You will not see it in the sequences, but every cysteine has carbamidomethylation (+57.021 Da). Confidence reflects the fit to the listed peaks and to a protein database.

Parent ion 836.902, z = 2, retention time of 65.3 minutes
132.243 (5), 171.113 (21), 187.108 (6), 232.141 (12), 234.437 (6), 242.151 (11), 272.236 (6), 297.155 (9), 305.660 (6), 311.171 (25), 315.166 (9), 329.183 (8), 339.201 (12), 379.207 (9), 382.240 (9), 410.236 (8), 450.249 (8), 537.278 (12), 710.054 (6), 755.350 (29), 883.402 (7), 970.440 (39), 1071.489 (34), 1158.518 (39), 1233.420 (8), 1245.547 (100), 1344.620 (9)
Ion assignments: 232.141 -> y2, 379.207 -> y3, 450.249 -> y4, 537.278 -> y5, 755.350 -> y7, 883.402 -> y8, 970.440 -> y9, 1071.489 -> y10, 1158.518 -> y11, 1245.547 -> y12, 1344.620 -> y13, 171.113 -> b2, 242.151 -> b3, 329.183 -> b4, 311.171 -> b4-H2O, 410.236 -> b5-H2O, 187.108 -> internal SV, 315.166 -> internal GASV
Likeliest peptide: LGASVSSTSQSMSAFGR (99%)
PTMs: none; Theoretical neutral mass: 1671.7886 Da; Explained intensity: 85%; Backbone bonds with an ion: 13 of 16; Taxon: Bacillus subtilis; Neutral mass: 1671.789 Da

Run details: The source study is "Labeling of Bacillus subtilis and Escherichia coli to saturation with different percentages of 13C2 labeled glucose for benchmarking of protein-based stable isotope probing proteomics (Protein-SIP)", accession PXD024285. The study's record names Escherichia coli and Bacillus subtilis subsp. subtilis 6051-HGW. The sample: strain: ATCC 6051; material: cells; medium: Bacillus minimal medium with glucose; treatment: glucose-2-13C labeling; dose: 0% 13C2 glucose (natural abundance). The proteins underwent trypsin digestion. Acquisition: HCD on Q Exactive Plus.